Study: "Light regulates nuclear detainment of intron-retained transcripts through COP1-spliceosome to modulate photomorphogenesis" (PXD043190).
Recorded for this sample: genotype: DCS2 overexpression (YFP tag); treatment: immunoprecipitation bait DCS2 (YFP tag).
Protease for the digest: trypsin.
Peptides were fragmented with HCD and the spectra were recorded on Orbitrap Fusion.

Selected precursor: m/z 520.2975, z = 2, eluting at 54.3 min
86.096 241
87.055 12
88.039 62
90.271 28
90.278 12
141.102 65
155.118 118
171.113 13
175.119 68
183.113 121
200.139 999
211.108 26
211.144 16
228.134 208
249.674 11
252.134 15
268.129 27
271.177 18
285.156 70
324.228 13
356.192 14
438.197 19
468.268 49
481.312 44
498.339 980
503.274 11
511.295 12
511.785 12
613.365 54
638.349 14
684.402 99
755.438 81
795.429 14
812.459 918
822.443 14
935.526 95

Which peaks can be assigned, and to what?
175.12: y(1)
498.34: y(4)
613.37: y(5)
684.40: y(6)
755.44: y(7)
812.46: y(8)
228.13: b(2)
285.16: b(3)
356.19: b(4)
271.18: y(2)-NH3
481.31: y(4)-NH3
795.43: y(8)-NH3
211.11: b(2)-NH3
268.13: b(3)-NH3
87.06: a(1)
200.14: a(2)
511.30: precursor-H2O²⁺
511.79: precursor-NH3²⁺
171.11: internal IG
211.14: internal PL
324.23: internal PLI
86.10: imm(L/I)
88.04: imm(D)

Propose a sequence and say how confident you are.
1) NIGAADPLIR, 99%

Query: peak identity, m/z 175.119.
Peak m/z 175.119 -> y(1): the last residue (R), charge 1+.

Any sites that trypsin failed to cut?
No missed sites.